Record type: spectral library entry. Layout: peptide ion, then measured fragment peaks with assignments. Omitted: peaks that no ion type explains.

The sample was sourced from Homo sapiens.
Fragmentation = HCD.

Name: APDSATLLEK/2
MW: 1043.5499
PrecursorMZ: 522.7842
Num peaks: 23
129.103 76 y1-18
130.087 61 y1-17
141.103 288 a2
147.113 109 y1
169.098 167 b2
185.093 69 PD-28 internal
213.087 241 PD internal
258.146 91 y2-18
276.156 80 y2
284.124 63 b3
300.118 58 PDS internal
353.147 42 b4-18
371.159 52 b4
389.241 85 y3
478.260 194 y9-18^2
487.265 999 y9^2
502.326 38 y4
603.372 118 y5
674.412 131 y6
761.441 386 y7
858.461 62 y8-18
876.469 682 y8
973.532 71 y9
Probability correct: 99%

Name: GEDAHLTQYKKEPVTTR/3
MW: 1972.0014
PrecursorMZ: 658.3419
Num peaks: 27
110.071 347 H immonium
136.076 159 Y immonium
159.076 189 a2
175.119 253 y1
187.071 227 b2
287.170 118 y5^2
302.098 260 b3
415.738 127 y7^2
482.197 147 a5
510.195 218 b5
557.977 147 y14^3
573.335 999 y5
596.318 128 y15^3
596.651 156 y15^3 iso1
623.277 178 b6
652.339 104 prec-18^3
652.673 212 prec-18^3 iso1
675.871 246 y11^2
700.842 215 b12^2
702.377 491 y6
732.415 323 y12^2
800.941 216 y13^2
830.475 337 y7
852.382 111 b8
893.975 141 y15^2
894.477 172 y15^2 iso1
1015.444 147 b9
Probability correct: 99%

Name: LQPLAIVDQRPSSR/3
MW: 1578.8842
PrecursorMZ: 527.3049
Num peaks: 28
175.120 22 y1
183.150 81 PL-28 internal
211.146 60 PL internal
214.156 13 a2
225.125 73 b2-17
242.151 142 b2
282.183 63 PLA internal
356.698 18 y6-18^2
357.191 13 y6-17^2
365.704 247 y6^2
395.267 25 PLAI internal
446.240 37 y4
446.924 62 y12^3
447.258 76 y12^3 iso1
472.752 26 y8^2
529.293 47 y9^2
564.813 208 y10^2
609.365 62 PLAIVD internal
621.354 90 y11^2
660.881 26 y12-18^2
669.882 999 y12^2
713.377 17 y6-17
725.397 16 y13-17^2
725.898 24 y13-17^2 iso1
730.396 72 y6
828.402 17 y7-17
927.469 20 y8-17
1111.589 14 y10-17
Probability correct: 99%

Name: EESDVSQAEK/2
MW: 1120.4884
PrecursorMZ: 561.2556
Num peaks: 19
129.103 73 y1-18
130.087 62 y1-17
147.114 105 y1
203.068 187 SD internal
216.100 70 SQ internal
231.099 381 a2
241.084 633 b2-18
258.147 98 y2-18
259.094 192 b2
276.155 98 y2
328.117 305 b3-18
347.196 327 y3
443.143 686 b4-18
458.229 116 y4-17
475.259 229 y4
661.357 658 y6
776.382 360 y7
845.403 115 y8-18
863.418 999 y8
Probability correct: 99%